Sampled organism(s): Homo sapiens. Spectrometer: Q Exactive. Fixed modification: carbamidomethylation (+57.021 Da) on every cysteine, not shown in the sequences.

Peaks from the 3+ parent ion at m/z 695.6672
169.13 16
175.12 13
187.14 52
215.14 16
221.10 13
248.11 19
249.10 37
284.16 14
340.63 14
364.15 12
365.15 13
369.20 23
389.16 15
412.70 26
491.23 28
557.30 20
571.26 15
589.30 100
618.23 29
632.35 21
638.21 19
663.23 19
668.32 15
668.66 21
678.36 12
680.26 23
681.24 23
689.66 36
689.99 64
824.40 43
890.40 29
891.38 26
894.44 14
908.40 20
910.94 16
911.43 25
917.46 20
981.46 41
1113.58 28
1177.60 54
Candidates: unknown
Observed mass: 2083.980 Da